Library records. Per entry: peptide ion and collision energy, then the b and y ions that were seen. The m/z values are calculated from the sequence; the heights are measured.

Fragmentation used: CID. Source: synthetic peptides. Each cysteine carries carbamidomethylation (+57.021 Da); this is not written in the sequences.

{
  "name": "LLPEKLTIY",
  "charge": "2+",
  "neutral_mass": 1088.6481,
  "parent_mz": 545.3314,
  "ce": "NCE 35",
  "mz_values": [432.25, 863.49, 227.18, 908.58],
  "intensity_values": [100, 24, 7, 2],
  "ion": ["y7++", "y7", "b2", "b8"]
}

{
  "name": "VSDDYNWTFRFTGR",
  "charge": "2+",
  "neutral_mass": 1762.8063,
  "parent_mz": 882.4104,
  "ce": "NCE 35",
  "mz_values": [674.33, 731.85, 766.84, 789.36, 480.26, 1284.56, 535.78, 592.80, 1589.70, 694.27, 783.43, 795.35, 832.88, 1184.60, 1070.55],
  "intensity_values": [100, 44, 6, 6, 4, 4, 3, 3, 3, 2, 2, 2, 2, 2, 1],
  "ion": ["y10++", "y11++", "b12++", "y12++", "y4", "b10", "y8++", "y9++", "b13", "b6", "y6", "b13++", "y13++", "y9", "y8"]
}

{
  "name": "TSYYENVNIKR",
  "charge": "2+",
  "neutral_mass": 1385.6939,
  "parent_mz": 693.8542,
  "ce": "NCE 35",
  "mz_values": [599.81, 872.49, 743.45, 1035.56, 530.34, 518.28, 643.33, 629.41, 1198.62, 303.21, 857.37, 1084.49, 352.15, 416.30, 644.26, 515.21, 436.75, 758.30, 971.41, 1212.59, 372.23],
  "intensity_values": [100, 61, 56, 47, 31, 28, 25, 19, 13, 9, 7, 7, 6, 6, 5, 3, 2, 2, 2, 2, 1],
  "ion": ["y9++", "y7", "y6", "y8", "y4", "y8++", "y10++", "y5", "y9", "y2", "b7", "b9", "b3", "y3", "b5", "b4", "y7++", "b6", "b8", "b10", "y6++"]
}

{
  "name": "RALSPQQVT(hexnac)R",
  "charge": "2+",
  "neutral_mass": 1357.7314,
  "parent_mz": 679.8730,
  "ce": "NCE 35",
  "mz_values": [578.31, 1202.64, 931.48, 1184.63, 428.26, 653.37, 781.43, 880.50],
  "intensity_values": [100, 3, 2, 2, 1, 1, 1, 1],
  "ion": ["y3", "y9", "y6", "b9", "b4", "b6", "b7", "b8"]
}

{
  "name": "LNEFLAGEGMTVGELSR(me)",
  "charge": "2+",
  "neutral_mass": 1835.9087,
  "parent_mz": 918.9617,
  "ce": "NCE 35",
  "mz_values": [1149.56, 963.49, 1220.59, 575.31, 775.43, 874.43, 1333.68, 674.38, 1092.54, 1262.61, 688.37, 1062.49, 906.47, 617.33, 1163.54, 389.25, 518.29, 1448.67, 1480.75, 504.25, 805.40, 740.88, 1561.76, 745.39, 1319.63, 276.17, 357.18, 862.42, 1648.79, 931.45, 667.34],
  "intensity_values": [100, 83, 67, 65, 35, 27, 22, 21, 21, 18, 17, 13, 12, 11, 9, 8, 8, 8, 8, 7, 6, 5, 5, 4, 4, 3, 3, 3, 3, 2, 1],
  "ion": ["y11", "y9", "y12", "y5", "y7", "b8", "y13", "y6", "y10", "b12", "b6", "b10", "y8", "b5", "b11", "y3", "y4", "b14", "y14", "b4", "y15++", "y14++", "b15", "b7", "b13", "y2", "b3", "y16++", "b16", "b9", "y13++"]
}

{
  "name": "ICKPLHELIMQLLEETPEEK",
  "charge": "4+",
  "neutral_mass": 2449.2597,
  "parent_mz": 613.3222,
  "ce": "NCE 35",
  "mz_values": [738.91, 861.38, 682.36, 795.45, 530.64, 492.94, 650.35, 732.34, 502.25, 573.65, 603.30, 487.74, 683.69, 859.97, 455.25, 768.73, 974.47, 651.34, 725.71, 924.49, 431.20, 544.28, 251.63, 302.15, 552.82, 618.34, 730.37, 276.16],
  "intensity_values": [100, 40, 36, 29, 27, 26, 19, 19, 17, 17, 13, 10, 10, 9, 7, 6, 6, 4, 4, 4, 3, 3, 2, 2, 2, 2, 2, 1],
  "ion": ["b12++", "y7", "b11++", "b13++", "b13+++", "b12+++", "b16+++", "y6", "y4", "b14+++", "y5", "y8++", "y17+++", "b14++", "b11+++", "b19+++", "y8", "y16+++", "b18+++", "b15++", "y7++", "y9++", "y4++", "y5++", "b9++", "b10++", "y12++", "y2"]
}

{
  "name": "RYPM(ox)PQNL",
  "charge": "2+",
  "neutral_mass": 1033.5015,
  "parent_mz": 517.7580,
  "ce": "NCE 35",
  "mz_values": [452.21, 564.26, 471.26, 789.37, 320.17, 715.34, 246.14, 395.19, 903.41, 417.22],
  "intensity_values": [100, 79, 68, 30, 18, 18, 12, 7, 4, 2],
  "ion": ["b7++", "b4", "y4", "b6", "b2", "y6", "y2", "b6++", "b7", "b3"]
}

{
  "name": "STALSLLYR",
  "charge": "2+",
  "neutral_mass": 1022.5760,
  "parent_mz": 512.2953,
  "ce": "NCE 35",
  "mz_values": [651.38, 338.18, 835.50, 451.27, 564.35, 373.21, 764.47, 686.41, 260.12, 460.24, 573.32, 189.09, 418.26, 175.12, 849.47, 468.78],
  "intensity_values": [100, 69, 64, 49, 40, 37, 34, 29, 23, 18, 18, 17, 11, 8, 7, 2],
  "ion": ["y5", "y2", "y7", "y3", "y4", "b4", "y6", "b7", "b3", "b5", "b6", "b2", "y7++", "y1", "b8", "y8++"]
}

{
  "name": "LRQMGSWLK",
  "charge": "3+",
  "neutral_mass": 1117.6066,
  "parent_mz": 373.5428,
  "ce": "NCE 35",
  "mz_values": [590.33, 398.25, 533.31, 503.27, 293.66, 446.28, 295.67, 199.63, 265.15, 270.19, 337.18, 486.76, 260.20, 267.16, 361.19, 147.11, 425.22, 430.22, 529.29, 586.31],
  "intensity_values": [100, 64, 48, 32, 28, 28, 24, 16, 16, 16, 16, 16, 12, 12, 12, 8, 8, 8, 8, 4],
  "ion": ["y5", "b3", "y4", "y8++", "b5++", "y3", "y5++", "b3++", "b4++", "b2", "b6++", "b8++", "y2", "y4++", "y6++", "y1", "y7++", "b7++", "b4", "b5"]
}